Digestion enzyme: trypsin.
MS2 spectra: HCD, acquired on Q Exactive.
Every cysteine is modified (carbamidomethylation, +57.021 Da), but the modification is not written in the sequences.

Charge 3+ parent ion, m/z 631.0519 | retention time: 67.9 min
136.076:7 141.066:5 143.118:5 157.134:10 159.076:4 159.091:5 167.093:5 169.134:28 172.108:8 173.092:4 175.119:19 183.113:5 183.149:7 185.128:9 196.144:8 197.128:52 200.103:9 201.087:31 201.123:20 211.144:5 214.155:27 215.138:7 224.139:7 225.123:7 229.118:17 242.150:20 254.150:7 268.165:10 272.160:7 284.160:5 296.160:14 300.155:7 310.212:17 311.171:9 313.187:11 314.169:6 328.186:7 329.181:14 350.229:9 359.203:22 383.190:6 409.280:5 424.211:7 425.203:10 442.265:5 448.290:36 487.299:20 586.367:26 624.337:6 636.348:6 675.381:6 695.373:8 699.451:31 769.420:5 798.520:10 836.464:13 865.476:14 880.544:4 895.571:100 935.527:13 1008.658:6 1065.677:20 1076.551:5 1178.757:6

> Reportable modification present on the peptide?
No.

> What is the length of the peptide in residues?
18 residues in total.

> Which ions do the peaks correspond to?
y1 +R at 175.12; y3 +PS at 359.20; y4 +K at 487.30; y5 +V at 586.37; y6 +I at 699.45; y6++ at 350.23; y7 +V at 798.52; y8 +P at 895.57; y8++ at 448.29; y9 +L at 1008.66; y10 +G at 1065.68; y11 +L at 1178.76; b2 +QL at 242.15; b3 +A at 313.19; b2-H2O at 224.14; b2-NH3 at 225.12; b3-NH3 at 296.16; b4-NH3 at 425.20; b6-H2O at 624.34; b7-H2O at 695.37; b9-H2O at 865.48; a2 at 214.16; internal SA-H2O at 141.07; internal LA-CO at 157.13; internal SA at 159.08; internal PV-CO at 169.13; internal AE-CO at 173.09; internal IS-H2O at 183.11; internal LP-CO at 183.15; internal LA at 185.13; internal PV at 197.13; internal AE at 201.09; internal IS at 201.12; internal LP at 211.14; internal ISA-H2O at 254.15; internal GLP at 268.17; internal ISA at 272.16; internal LPV at 310.21; internal LAE at 314.17; internal SALG at 329.18; internal PVIV at 409.28

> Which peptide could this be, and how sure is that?
QLAEISALGLPVIVKPSR - 99%
Looks chimeric with: DLVVSLAYQVR (2+, m/z 631.86): b2 at 229.12; b3 at 328.19; y5 at 636.35; y7 at 836.46; y8 at 935.53